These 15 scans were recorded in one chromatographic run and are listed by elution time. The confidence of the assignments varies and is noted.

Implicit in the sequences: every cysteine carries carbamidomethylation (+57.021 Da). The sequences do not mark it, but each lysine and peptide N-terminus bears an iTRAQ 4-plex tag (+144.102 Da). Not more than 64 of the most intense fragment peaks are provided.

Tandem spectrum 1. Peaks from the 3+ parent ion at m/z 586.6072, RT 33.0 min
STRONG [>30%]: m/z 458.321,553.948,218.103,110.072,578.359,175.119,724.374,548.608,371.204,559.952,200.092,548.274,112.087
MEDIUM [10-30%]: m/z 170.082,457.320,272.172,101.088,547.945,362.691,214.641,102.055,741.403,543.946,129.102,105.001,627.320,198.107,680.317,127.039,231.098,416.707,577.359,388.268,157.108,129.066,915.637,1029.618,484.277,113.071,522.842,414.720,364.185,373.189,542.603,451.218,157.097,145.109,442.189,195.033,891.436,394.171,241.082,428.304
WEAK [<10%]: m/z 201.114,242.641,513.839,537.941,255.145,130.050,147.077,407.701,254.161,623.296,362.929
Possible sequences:
- RNS(+79.97)SSSSSPSERPR (prob. 0.65)
- RNSS(+79.97)SSSSPSERPR (prob. 0.10)
- RNSSS(+79.97)SSSPSERPR (prob. 0.10)
- RNSSSS(+79.97)SSPSERPR (prob. 0.05)
These differ only in where the modification sits.
Observed mass: 1756.800 Da
Interpreted peaks, taking the likeliest candidate: y_1 at 175.119 | y_2 at 272.172 | y_3 2+ at 214.641 | y_6 at 741.403 | y_6 2+ at 371.204 | y_7 2+ at 414.720 | y_1-H2O at 157.108 | y_2-H2O at 254.161 | y_2-NH3 at 255.145 | y_5-NH3 at 627.320 | y_6-NH3 at 724.374 | y_6-NH3 2+ at 362.691 | y_12-H3PO4 2+ at 623.296 | y_13-H3PO4 2+ at 680.317 | b_3-H3PO4 at 484.277 | b_3-H3PO4 2+ at 242.641 | b_6-H3PO4 2+ at 373.189 | b_7-H3PO4 2+ at 416.707 | prec-H3PO4 3+ at 553.948 | immonium E at 102.055 | immonium R-NH3 at 112.087 | tag ion at 145.109

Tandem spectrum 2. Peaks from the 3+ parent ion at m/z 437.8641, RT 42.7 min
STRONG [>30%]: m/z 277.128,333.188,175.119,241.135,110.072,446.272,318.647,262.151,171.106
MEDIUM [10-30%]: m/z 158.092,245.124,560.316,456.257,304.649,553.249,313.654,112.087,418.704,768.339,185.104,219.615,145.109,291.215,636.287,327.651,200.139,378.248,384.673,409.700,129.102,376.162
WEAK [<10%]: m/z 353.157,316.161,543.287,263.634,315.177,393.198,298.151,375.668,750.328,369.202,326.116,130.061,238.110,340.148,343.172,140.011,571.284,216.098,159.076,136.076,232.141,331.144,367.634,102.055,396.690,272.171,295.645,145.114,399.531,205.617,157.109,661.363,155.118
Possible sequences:
- SHS(+79.97)DTNIASR (prob. 0.99)
Error: -2.5 ppm
Share of listed intensity explained: 60%
Observed mass: 1310.570 Da
Interpreted peaks: y_1 at 175.119 | y_2 at 262.151 | y_3 at 333.188 | y_4 at 446.272 | y_5 at 560.316 | y_6 at 661.363 | b_1 at 232.141 | b_2 at 369.202 | b_2 2+ at 185.104 | b_4 2+ at 326.116 | y_1-H2O at 157.109 | y_1-NH3 at 158.092 | y_2-NH3 at 245.124 | y_3-H2O at 315.177 | y_3-NH3 at 316.161 | y_5-NH3 at 543.287 | b_3-H3PO4 2+ at 219.615 | b_4-H3PO4 at 553.249 | b_4-H3PO4 2+ at 277.128 | b_5-H3PO4 2+ at 327.651 | b_5-H2O 2+ at 367.634 | b_6-H3PO4 at 768.339 | b_6-H3PO4 2+ at 384.673 | AS internal at 159.076 | TN internal at 216.098 | immonium H at 110.072 | immonium R-NH3 at 112.087 | tag ion at 145.109

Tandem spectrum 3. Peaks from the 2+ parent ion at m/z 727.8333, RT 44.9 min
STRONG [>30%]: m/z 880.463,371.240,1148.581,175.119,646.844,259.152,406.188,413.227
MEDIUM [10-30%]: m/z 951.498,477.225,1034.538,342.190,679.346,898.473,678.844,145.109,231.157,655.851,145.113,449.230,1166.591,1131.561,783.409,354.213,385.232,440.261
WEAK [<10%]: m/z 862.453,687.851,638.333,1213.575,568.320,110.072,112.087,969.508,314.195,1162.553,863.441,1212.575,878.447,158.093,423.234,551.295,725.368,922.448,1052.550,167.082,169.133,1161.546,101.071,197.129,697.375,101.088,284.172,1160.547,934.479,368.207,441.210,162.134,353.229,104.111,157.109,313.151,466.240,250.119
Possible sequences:
- NM(+15.99)APSQQS(+79.97)PVR (prob. 0.98)
Error: +0.9 ppm
Share of listed intensity explained: 61%
Observed mass: 1453.652 Da
Interpreted peaks: y_1 at 175.119 | y_3 at 371.240 | b_1 at 259.152 | b_2 at 406.188 | b_3 at 477.225 | y_1-H2O at 157.109 | y_1-NH3 at 158.093 | y_3-H2O at 353.229 | y_3-NH3 at 354.213 | y_4-H3PO4 at 440.261 | y_5-H3PO4 at 568.320 | y_7-H3PO4 at 783.409 | y_8-H3PO4 at 880.463 | y_9-H3PO4 at 951.498 | b_2-CH4SO at 342.190 | b_3-CH4SO at 413.227 | b_6-CH4SO at 725.368 | a_1 at 231.157 | a_3 at 449.230 | prec-H3PO4 2+ at 678.844 | PV-CO internal at 169.133 | PV internal at 197.129 | PSQ internal at 313.151 | PSQQ internal at 441.210 | immonium Q at 101.071 | immonium R-NH3 at 112.087 | tag ion at 145.109 | prec-H3PO4 2+ isotope at 679.346

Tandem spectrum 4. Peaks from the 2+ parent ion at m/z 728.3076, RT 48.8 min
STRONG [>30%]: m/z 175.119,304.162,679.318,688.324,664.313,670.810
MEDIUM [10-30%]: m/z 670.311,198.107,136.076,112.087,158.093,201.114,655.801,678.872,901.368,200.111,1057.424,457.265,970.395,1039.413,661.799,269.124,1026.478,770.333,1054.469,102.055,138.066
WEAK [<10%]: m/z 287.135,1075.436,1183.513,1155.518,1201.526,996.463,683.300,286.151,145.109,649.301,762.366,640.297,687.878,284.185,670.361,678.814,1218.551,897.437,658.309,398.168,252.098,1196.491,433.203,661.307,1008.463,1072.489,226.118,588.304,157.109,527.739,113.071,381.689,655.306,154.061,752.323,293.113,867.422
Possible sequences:
- RSS(+79.97)MSSYEER (prob. 0.90)
- RS(+79.97)SMSSYEER (prob. 0.05)
These differ only in where the modification sits.
Error: +1.6 ppm
Share of listed intensity explained: 53%
Observed mass: 1454.601 Da
Interpreted peaks, taking the likeliest candidate: y_1 at 175.119 | y_2 at 304.162 | y_3 at 433.203 | y_5 at 683.300 | y_6 at 770.333 | y_7 at 901.368 | y_1-H2O at 157.109 | y_1-NH3 at 158.093 | y_2-H2O at 286.151 | y_2-NH3 at 287.135 | y_6-H2O at 752.323 | y_8-H3PO4 at 970.395 | y_9-H3PO4 at 1057.424 | b_3-H3PO4 at 457.265 | b_4-H3PO4 at 588.304 | b_6-H3PO4 at 762.366 | b_6-H3PO4 2+ at 381.689 | b_8-H3PO4 at 1054.469 | b_8-H3PO4 2+ at 527.739 | b_9-H3PO4 at 1183.513 | prec-H3PO4 2+ at 679.318 | YE internal at 293.113 | immonium E at 102.055 | immonium R-NH3 at 112.087 | immonium Y at 136.076 | tag ion at 145.109

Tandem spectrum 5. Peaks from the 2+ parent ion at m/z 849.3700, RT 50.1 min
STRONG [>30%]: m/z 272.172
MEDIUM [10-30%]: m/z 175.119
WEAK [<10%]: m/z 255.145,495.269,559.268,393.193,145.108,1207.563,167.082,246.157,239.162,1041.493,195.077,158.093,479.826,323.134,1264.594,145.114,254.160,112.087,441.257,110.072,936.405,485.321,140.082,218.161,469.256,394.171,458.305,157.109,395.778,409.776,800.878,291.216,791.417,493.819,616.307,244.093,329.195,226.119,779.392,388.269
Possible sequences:
- TM(+15.99)PS(+79.97)PQAETQDPR (prob. 0.99)
Error: +0.3 ppm
Share of listed intensity explained: 78%
Observed mass: 1696.725 Da
Interpreted peaks: y_1 at 175.119 | y_2 at 272.172 | y_5 at 616.307 | y_9 at 1041.493 | b_1 at 246.157 | b_2 at 393.193 | y_1-H2O at 157.109 | y_1-NH3 at 158.093 | y_2-H2O at 254.160 | y_2-NH3 at 255.145 | y_11-H3PO4 at 1207.563 | b_2-CH4SO at 329.195 | b_4-H3PO4 at 559.268 | a_1 at 218.161 | PQ internal at 226.119 | QD internal at 244.093 | immonium R-NH3 at 112.087 | tag ion at 145.108

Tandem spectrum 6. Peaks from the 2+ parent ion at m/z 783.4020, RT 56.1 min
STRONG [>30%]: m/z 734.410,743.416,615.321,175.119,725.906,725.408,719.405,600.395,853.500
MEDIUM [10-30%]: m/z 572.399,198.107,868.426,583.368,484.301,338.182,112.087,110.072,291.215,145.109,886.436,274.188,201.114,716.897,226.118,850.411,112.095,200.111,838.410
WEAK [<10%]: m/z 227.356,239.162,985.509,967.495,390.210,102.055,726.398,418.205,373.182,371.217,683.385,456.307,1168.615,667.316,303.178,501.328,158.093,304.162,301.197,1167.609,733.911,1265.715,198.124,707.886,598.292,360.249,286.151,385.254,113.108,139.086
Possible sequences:
- RSIVPSS(+79.97)PQSQR (prob. 0.95)
- RSIVPS(+79.97)SPQSQR (prob. 0.05)
These differ only in where the modification sits.
Error: +3.2 ppm
Share of listed intensity explained: 52%
Observed mass: 1564.789 Da
Interpreted peaks, taking the likeliest candidate: y_1 at 175.119 | y_2 at 303.178 | y_3 at 390.210 | y_5 at 615.321 | b_3 at 501.328 | b_4 at 600.395 | y_1-NH3 at 158.093 | y_2-NH3 at 286.151 | y_3-NH3 at 373.182 | y_5-NH3 at 598.292 | y_8-H3PO4 at 868.426 | y_9-H3PO4 at 967.495 | y_11-H3PO4 at 1167.609 | b_2-NH3 at 371.217 | b_3-NH3 at 484.301 | b_4-NH3 at 583.368 | b_7-H3PO4 at 853.500 | a_2 at 360.249 | a_4 at 572.399 | prec-H3PO4 2+ at 734.410 | PQ-CO internal at 198.124 | PQ internal at 226.118 | immonium R-NH3 at 112.087 | tag ion at 145.109 | y_11-H3PO4 isotope at 1168.615

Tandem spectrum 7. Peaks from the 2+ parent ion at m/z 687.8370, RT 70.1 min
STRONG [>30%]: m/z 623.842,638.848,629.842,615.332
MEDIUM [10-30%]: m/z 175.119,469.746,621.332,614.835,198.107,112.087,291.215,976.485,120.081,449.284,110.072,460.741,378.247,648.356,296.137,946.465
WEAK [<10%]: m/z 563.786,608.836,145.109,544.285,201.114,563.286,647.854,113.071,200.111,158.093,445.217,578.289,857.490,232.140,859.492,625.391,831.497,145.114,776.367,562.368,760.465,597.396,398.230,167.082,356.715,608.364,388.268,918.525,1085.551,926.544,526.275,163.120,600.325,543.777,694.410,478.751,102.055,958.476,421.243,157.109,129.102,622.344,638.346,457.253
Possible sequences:
- RGGPISFSSS(+79.97)R (prob. 0.55)
- RGGPISFS(+79.97)SSR (prob. 0.20)
- RGGPISFSS(+79.97)SR (prob. 0.20)
These differ only in where the modification sits.
Observed mass: 1373.659 Da
Interpreted peaks, taking the likeliest candidate: y_1 at 175.119 | b_5 at 625.391 | b_6 2+ at 356.715 | b_7 at 859.492 | y_1-H2O at 157.109 | y_1-NH3 at 158.093 | y_10-H3PO4 at 976.485 | b_3-NH3 at 398.230 | b_5-NH3 at 608.364 | b_6-H2O at 694.410 | b_7-H2O 2+ at 421.243 | a_5 at 597.396 | a_7 at 831.497 | prec-H3PO4 2+ at 638.848 | immonium R-NH3 at 112.087 | immonium F at 120.081 | tag ion at 145.109

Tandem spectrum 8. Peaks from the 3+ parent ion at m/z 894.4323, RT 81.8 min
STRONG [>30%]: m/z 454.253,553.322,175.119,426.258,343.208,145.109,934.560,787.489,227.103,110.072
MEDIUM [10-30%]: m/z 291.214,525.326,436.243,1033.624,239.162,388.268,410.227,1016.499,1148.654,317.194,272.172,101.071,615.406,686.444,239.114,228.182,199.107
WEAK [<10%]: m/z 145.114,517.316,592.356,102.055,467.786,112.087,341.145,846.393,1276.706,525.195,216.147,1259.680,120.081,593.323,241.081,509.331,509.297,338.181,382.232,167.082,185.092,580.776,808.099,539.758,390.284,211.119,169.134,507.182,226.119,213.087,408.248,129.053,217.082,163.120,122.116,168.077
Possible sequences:
- ATHVPENS(+79.97)DTEQDVFTAKPAR (prob. 0.75)
- ATHVPENSDT(+79.97)EQDVFTAKPAR (prob. 0.20)
These differ only in where the modification sits.
Observed mass: 2680.275 Da
Interpreted peaks, taking the likeliest candidate: y_1 at 175.119 | y_3 at 343.208 | y_4 at 615.406 | y_5 at 686.444 | y_6 at 787.489 | y_7 at 934.560 | y_7 2+ at 467.786 | y_8 at 1033.624 | y_8 2+ at 517.316 | y_9 at 1148.654 | y_10 at 1276.706 | b_1 at 216.147 | b_2 at 317.194 | b_3 at 454.253 | b_4 at 553.322 | y_10-NH3 at 1259.680 | b_3-H2O at 436.243 | a_3 at 426.258 | a_4 at 525.326 | PE-CO internal at 199.107 | TH-CO internal at 211.119 | DT internal at 217.082 | PE internal at 227.103 | TH internal at 239.114 | THV internal at 338.181 | PEN internal at 341.145 | FTAK internal at 592.356 | immonium Q at 101.071 | immonium E at 102.055 | immonium H at 110.072 | immonium R-NH3 at 112.087 | immonium F at 120.081 | tag ion at 145.109

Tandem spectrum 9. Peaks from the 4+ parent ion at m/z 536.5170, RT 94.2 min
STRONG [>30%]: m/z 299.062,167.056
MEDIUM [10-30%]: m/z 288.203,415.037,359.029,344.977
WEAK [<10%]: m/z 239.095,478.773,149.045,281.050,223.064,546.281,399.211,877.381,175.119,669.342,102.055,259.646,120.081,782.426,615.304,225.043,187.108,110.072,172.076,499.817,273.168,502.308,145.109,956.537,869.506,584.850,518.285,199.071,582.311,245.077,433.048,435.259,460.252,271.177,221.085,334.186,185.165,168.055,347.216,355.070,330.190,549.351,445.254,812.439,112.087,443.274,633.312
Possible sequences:
- QGS(+79.97)FSEDVISHKGDLR (prob. 0.95)
- QGSFS(+79.97)EDVISHKGDLR (prob. 0.05)
These differ only in where the modification sits.
Error: +1.8 ppm
Share of listed intensity explained: 23%
Observed mass: 2142.039 Da
Interpreted peaks, taking the likeliest candidate: y_1 at 175.119 | y_2 at 288.203 | y_4 at 460.252 | y_6 at 869.506 | y_6 2+ at 435.259 | y_7 at 956.537 | y_7 2+ at 478.773 | y_9 2+ at 584.850 | b_1 at 273.168 | b_2 at 330.190 | y_2-NH3 at 271.177 | b_3-H3PO4 at 399.211 | b_4-H3PO4 at 546.281 | b_5-H3PO4 at 633.312 | b_7-H3PO4 at 877.381 | KGD internal at 445.254 | HKGD internal at 582.311 | immonium E at 102.055 | immonium H at 110.072 | immonium R-NH3 at 112.087 | immonium F at 120.081 | tag ion at 145.109

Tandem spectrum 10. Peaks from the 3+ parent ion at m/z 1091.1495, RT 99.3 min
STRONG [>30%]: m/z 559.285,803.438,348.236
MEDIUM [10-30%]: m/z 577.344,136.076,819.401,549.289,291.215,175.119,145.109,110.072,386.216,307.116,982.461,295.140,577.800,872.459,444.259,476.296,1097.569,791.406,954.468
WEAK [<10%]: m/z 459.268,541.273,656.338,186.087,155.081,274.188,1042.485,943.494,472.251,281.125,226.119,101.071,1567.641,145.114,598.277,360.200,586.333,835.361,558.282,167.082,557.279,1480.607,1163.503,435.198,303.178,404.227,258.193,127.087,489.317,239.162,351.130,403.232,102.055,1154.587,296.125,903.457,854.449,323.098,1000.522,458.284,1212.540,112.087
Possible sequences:
- LGEDPYYTENGGGQGYSSGPGAS(+79.97)PETQGK (prob. 0.99)
Error: +1.0 ppm
Share of listed intensity explained: 74%
Observed mass: 3270.427 Da
Interpreted peaks: y_1 at 291.215 | y_2 at 348.236 | y_3 at 476.296 | y_4 at 577.344 | y_6 at 803.438 | y_10 2+ at 598.277 | b_1 at 258.193 | b_3 at 444.259 | b_4 at 559.285 | b_5 at 656.338 | b_6 at 819.401 | b_7 at 982.461 | y_1-NH3 at 274.188 | y_3-H2O at 458.284 | y_3-NH3 at 459.268 | y_7-H3PO4 at 872.459 | y_8-H3PO4 at 943.494 | y_8-H3PO4 2+ at 472.251 | y_9-H3PO4 at 1000.522 | y_10-H3PO4 at 1097.569 | y_10-H3PO4 2+ at 549.289 | y_11-H3PO4 at 1154.587 | y_11-H3PO4 2+ at 577.800 | b_4-H2O at 541.273 | a_6 at 791.406 | a_7 at 954.468 | GP-CO internal at 127.087 | GP internal at 155.081 | GQ internal at 186.087 | PGA internal at 226.119 | immonium Q at 101.071 | immonium E at 102.055 | immonium Y at 136.076 | tag ion at 145.109

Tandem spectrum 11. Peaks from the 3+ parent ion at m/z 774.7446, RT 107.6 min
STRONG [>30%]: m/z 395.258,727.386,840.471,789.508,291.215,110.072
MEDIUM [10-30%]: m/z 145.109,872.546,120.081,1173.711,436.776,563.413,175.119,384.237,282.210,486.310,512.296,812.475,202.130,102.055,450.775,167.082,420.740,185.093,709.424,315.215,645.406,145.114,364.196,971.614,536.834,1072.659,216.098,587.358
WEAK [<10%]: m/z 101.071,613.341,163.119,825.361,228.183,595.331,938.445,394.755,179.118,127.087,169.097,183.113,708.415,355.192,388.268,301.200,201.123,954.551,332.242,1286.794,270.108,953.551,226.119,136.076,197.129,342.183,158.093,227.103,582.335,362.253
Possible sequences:
- GIS(+79.97)QTNLITTVT(+79.97)PEKK (prob. 0.90)
- GISQT(+79.97)NLITTVT(+79.97)PEKK (prob. 0.10)
These differ only in where the modification sits.
Error: +4.7 ppm
Share of listed intensity explained: 66%
Observed mass: 2321.212 Da
Interpreted peaks, taking the likeliest candidate: y_1 at 291.215 | y_2 at 563.413 | y_2 2+ at 282.210 | y_4 at 789.508 | y_4 2+ at 395.258 | b_1 at 202.130 | b_2 at 315.215 | b_6 at 825.361 | b_7 at 938.445 | y_5-H3PO4 at 872.546 | y_5-H3PO4 2+ at 436.776 | y_6-H3PO4 at 971.614 | y_6-H3PO4 2+ at 486.310 | y_7-H3PO4 at 1072.659 | y_7-H3PO4 2+ at 536.834 | y_8-H3PO4 at 1173.711 | y_8-H3PO4 2+ at 587.358 | y_9-H3PO4 at 1286.794 | b_3-H3PO4 at 384.237 | b_4-H3PO4 at 512.296 | b_5-H3PO4 at 613.341 | b_6-H3PO4 at 727.386 | b_7-H3PO4 at 840.471 | b_8-H3PO4 at 953.551 | TV-H2O internal at 183.113 | TV internal at 201.123 | TN internal at 216.098 | PE internal at 227.103 | immonium Q at 101.071 | immonium E at 102.055 | tag ion at 145.109 | b_8-H3PO4 isotope at 954.551

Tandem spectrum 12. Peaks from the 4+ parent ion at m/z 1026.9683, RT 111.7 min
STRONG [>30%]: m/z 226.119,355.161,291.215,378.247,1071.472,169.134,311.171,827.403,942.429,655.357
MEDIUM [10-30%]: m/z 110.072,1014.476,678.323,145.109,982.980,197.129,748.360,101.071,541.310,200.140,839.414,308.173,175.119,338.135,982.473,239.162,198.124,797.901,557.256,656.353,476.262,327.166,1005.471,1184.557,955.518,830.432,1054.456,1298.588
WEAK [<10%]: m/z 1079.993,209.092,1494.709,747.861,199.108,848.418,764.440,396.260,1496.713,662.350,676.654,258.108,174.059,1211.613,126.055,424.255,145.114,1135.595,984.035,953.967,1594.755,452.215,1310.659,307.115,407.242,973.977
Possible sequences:
- YVS(+79.97)SDGTEKEEVTM(+15.99)QGMPQEPVNIEDGDNYSK (prob. 0.70)
- YVSS(+79.97)DGTEKEEVTM(+15.99)QGMPQEPVNIEDGDNYSK (prob. 0.15)
- YVS(+79.97)SDGTEKEEVTMQGM(+15.99)PQEPVNIEDGDNYSK (prob. 0.10)
These differ only in where the modification sits.
Observed mass: 4103.844 Da
Interpreted peaks, taking the likeliest candidate: y_1 at 291.215 | y_2 at 378.247 | y_3 at 541.310 | y_4 at 655.357 | y_6 at 827.403 | y_7 at 942.429 | y_8 at 1071.472 | y_9 at 1184.557 | y_10 at 1298.588 | y_12 at 1494.709 | y_12 2+ at 747.861 | b_1 at 308.173 | b_2 at 407.242 | b_3-H3PO4 at 476.262 | b_5-H3PO4 at 678.323 | b_11-H3PO4 2+ at 748.360 | b_12-H3PO4 2+ at 797.901 | b_13-H3PO4 2+ at 848.418 | b_16-H3PO4 2+ at 1014.476 | b_17-H3PO4 2+ at 1079.993 | PVN internal at 311.171 | PQE internal at 355.161 | PVNI internal at 424.255 | PQEP internal at 452.215 | immonium Q at 101.071 | tag ion at 145.109

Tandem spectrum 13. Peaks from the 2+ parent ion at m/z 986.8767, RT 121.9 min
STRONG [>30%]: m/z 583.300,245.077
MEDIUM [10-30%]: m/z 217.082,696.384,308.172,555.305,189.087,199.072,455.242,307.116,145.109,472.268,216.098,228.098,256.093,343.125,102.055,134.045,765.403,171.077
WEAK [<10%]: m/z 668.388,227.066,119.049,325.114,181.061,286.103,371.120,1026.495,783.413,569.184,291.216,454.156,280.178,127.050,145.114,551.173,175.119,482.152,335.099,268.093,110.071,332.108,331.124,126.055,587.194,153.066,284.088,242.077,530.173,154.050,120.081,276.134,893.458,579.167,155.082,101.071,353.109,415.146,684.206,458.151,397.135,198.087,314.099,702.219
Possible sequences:
- YFQISQDEDGSES(+79.97)ED (prob. 0.65)
- YFQISQDEDGS(+79.97)ESED (prob. 0.35)
These differ only in where the modification sits.
Observed mass: 1971.739 Da
Interpreted peaks, taking the likeliest candidate: y_1 at 134.045 | b_1 at 308.172 | b_2 at 455.242 | b_3 at 583.300 | b_4 at 696.384 | b_5 at 783.413 | b_7 at 1026.495 | y_2-H2O at 245.077 | y_3-H3PO4 at 332.108 | b_5-H2O at 765.403 | b_6-H2O at 893.458 | a_1 at 280.178 | a_3 at 555.305 | a_4 at 668.388 | SE-CO internal at 189.087 | SQ-H2O internal at 198.087 | SE-H2O internal at 199.072 | SQ internal at 216.098 | SE internal at 217.082 | FQ internal at 276.134 | SQD internal at 331.124 | immonium Q at 101.071 | immonium E at 102.055 | immonium F at 120.081 | tag ion at 145.109

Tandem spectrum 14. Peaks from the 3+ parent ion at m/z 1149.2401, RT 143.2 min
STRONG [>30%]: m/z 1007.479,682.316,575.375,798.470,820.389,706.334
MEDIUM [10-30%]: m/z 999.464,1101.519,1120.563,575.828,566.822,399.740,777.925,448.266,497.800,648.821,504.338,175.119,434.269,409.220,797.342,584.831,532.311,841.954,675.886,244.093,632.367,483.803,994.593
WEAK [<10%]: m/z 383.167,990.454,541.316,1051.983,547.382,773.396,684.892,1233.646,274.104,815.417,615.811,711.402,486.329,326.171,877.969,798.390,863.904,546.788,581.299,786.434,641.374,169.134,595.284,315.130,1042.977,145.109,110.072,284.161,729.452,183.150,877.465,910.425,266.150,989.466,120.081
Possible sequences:
- SKAPGS(+79.97)PVSSLSADQASSSTLLPLNSGEFSR (prob. 0.99)
Error: -0.9 ppm
Share of listed intensity explained: 47%
Observed mass: 3444.698 Da
Interpreted peaks: y_1 at 175.119 | y_3 at 409.220 | y_5 at 595.284 | y_6 at 682.316 | b_2 at 504.338 | b_3 at 575.375 | b_5 at 729.452 | b_8 2+ at 546.788 | y_9-NH3 at 989.466 | b_2-H2O at 486.329 | b_6-H3PO4 at 798.470 | b_6-H3PO4 2+ at 399.740 | b_7-H3PO4 2+ at 448.266 | b_8-H3PO4 at 994.593 | b_8-H3PO4 2+ at 497.800 | b_9-H3PO4 2+ at 541.316 | b_9-H2O 2+ at 581.299 | b_10-H3PO4 2+ at 584.831 | b_11-H3PO4 2+ at 641.374 | b_12-H3PO4 2+ at 684.892 | b_14-H3PO4 2+ at 777.925 | b_15-H3PO4 2+ at 841.954 | b_16-H3PO4 2+ at 877.465 | a_3 at 547.382 | DQ internal at 244.093 | PVS-H2O internal at 266.150 | SAD internal at 274.104 | PVS internal at 284.161 | ADQ internal at 315.130 | immonium F at 120.081 | tag ion at 145.109 | b_16-H3PO4 2+ isotope at 877.969

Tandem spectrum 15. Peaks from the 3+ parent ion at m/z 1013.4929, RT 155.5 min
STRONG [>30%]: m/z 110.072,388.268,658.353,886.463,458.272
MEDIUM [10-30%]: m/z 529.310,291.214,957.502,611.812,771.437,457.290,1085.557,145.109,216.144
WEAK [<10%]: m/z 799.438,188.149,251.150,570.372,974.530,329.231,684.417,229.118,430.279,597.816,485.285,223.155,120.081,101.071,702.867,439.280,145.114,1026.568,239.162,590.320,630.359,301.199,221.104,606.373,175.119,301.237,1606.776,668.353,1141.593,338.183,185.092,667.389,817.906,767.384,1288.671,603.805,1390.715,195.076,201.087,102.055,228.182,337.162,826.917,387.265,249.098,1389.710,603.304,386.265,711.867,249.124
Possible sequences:
- ALEAELDAQHLSETFDNIDNLS(+79.97)PK (prob. 0.99)
Error: +1.4 ppm
Share of listed intensity explained: 90%
Observed mass: 3037.457 Da
Interpreted peaks: y_1 at 291.214 | y_2 at 388.268 | y_4 at 668.353 | b_1 at 216.144 | b_2 at 329.231 | b_3 at 458.272 | b_4 at 529.310 | b_5 at 658.353 | b_6 at 771.437 | b_7 at 886.463 | b_8 at 957.502 | b_9 at 1085.557 | b_10 2+ at 611.812 | b_12 2+ at 711.867 | b_14 2+ at 826.917 | y_3-H3PO4 at 457.290 | y_4-H3PO4 at 570.372 | y_5-H3PO4 at 684.417 | y_6-H3PO4 at 799.438 | y_8-H3PO4 at 1026.568 | y_9-H3PO4 at 1141.593 | y_10-H3PO4 at 1288.671 | y_11-H3PO4 at 1389.710 | b_10-NH3 2+ at 603.304 | b_12-H2O 2+ at 702.867 | b_13-H2O 2+ at 767.384 | b_14-H2O 2+ at 817.906 | a_1 at 188.149 | a_2 at 301.237 | a_3 at 430.279 | a_5 at 630.359 | EA internal at 201.087 | HL-CO internal at 223.155 | LD internal at 229.118 | TF internal at 249.124 | HL internal at 251.150 | AQH internal at 337.162 | HLS internal at 338.183 | immonium Q at 101.071 | immonium E at 102.055 | immonium H at 110.072 | immonium F at 120.081 | tag ion at 145.109 | b_10-NH3 2+ isotope at 603.805 | y_11-H3PO4 isotope at 1390.715

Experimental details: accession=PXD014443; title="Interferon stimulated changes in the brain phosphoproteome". Source organism: Mus musculus. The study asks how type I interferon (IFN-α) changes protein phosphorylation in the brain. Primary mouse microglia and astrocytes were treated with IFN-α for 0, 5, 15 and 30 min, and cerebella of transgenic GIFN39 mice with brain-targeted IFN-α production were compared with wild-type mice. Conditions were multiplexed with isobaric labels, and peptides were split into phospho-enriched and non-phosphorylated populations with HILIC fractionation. Conditions of this sample: material: primary astrocytes; extract: singly phosphorylated peptides; fraction: 2. Proteolysis was carried out with trypsin. Measured on Q Exactive.